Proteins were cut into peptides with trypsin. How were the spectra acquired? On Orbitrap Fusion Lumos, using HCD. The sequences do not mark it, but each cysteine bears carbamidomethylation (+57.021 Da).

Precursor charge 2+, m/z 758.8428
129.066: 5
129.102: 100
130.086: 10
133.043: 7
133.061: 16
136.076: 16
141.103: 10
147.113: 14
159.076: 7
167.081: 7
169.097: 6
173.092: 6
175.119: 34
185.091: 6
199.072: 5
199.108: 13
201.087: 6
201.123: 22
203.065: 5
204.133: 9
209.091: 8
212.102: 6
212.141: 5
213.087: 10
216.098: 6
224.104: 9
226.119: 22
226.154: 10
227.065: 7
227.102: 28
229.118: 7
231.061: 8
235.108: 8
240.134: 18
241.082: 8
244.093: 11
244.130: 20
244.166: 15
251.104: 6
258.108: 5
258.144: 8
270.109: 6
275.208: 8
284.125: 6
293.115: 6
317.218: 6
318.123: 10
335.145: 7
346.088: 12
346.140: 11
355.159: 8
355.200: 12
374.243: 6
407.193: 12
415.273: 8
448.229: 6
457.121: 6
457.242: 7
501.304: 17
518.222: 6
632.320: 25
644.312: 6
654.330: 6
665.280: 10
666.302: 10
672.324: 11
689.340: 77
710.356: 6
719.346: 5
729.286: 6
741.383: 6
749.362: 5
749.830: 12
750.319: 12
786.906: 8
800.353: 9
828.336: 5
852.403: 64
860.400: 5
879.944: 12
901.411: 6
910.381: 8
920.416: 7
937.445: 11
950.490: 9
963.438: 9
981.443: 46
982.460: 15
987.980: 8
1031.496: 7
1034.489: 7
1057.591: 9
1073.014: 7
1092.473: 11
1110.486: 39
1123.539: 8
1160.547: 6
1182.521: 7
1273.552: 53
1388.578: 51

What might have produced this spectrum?
KDYEEYGPSICR, probability 99%

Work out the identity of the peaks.
133.04  imm(C(cam))
136.08  imm(Y)
167.08  internal-PS-H2O
175.12  y1
185.09  internal-PS
201.12  internal-SI
226.12  b2-H2O
227.10  b2-NH3
244.13  b2
293.12  internal-YE
318.12  y2-NH3
335.15  y2
355.20  internal-GPSI
407.19  b3
448.23  y3
518.22  b4-H2O
632.32  y5
665.28  b5
689.34  y6
749.83  parent-H2O²⁺
750.32  parent-NH3²⁺
828.34  b6
852.40  y7
963.44  y8-H2O
981.44  y8
1092.47  y9-H2O
1110.49  y9
1182.52  b10
1273.55  y10
1388.58  y11

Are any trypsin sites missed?
The sequence shows 1: after K1.

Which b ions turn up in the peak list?
b2, b3, b5, b6 and b10.

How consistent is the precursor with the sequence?
theoretical_mz=758.8405; error=+3.1 ppm.